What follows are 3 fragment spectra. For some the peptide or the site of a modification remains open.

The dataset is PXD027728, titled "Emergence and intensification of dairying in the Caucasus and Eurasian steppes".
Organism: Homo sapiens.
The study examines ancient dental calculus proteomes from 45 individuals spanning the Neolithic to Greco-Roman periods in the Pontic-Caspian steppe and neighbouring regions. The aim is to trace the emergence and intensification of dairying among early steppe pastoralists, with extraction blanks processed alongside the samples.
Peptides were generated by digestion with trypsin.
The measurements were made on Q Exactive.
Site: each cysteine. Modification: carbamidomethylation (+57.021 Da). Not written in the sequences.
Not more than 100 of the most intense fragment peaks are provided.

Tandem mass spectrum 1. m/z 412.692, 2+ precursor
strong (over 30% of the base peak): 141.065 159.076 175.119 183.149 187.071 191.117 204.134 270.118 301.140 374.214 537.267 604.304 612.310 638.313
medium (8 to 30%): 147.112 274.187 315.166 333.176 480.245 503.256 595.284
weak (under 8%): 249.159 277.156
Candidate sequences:
#1 GETGFQ[Deamidated]GK | 0.99
Mods: deamidation on Q6; Precursor neutral mass: 823.369 Da
Ions assigned: 147.112 is y1 | 159.076 is a2 | 187.071 is b2 | 204.134 is y2 | 315.166 is y3-H2O | 333.176 is y3 | 480.245 is y4 | 537.267 is y5 | 638.313 is y6

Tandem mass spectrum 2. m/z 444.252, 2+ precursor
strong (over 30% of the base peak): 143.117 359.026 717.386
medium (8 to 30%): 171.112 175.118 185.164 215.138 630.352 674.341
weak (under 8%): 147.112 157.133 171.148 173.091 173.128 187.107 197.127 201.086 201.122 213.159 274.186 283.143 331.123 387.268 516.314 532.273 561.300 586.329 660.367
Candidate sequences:
#1 AVSNEIVR | 0.90
Mods: none; Precursor neutral mass: 886.489 Da
Ions assigned: 143.117 is a2 | 171.112 is b2 | 175.118 is y1 | 185.164 is internal IV-CO | 187.107 is internal VS | 213.159 is internal IV | 274.186 is y2 | 331.123 is internal SNE | 387.268 is y3 | 516.314 is y4 | 630.352 is y5 | 717.386 is y6

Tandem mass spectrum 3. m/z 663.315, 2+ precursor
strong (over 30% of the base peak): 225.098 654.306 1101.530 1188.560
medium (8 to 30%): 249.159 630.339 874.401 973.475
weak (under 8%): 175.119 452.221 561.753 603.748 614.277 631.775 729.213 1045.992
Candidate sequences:
#1 HSQVGQGQ[Deamidated]SSGPR | 0.45
#2 HSQVGQ[Deamidated]GQSSGPR | 0.40
#3 none of these | 0.15
These differ only in where the modification sits.
Precursor neutral mass: 1324.615 Da
Ions assigned (top candidate): 175.119 is y1 | 225.098 is b2 | 452.221 is b4 | 654.306 is precursor-H2O²⁺ | 874.401 is y9 | 973.475 is y10 | 1101.530 is y11 | 1188.560 is y12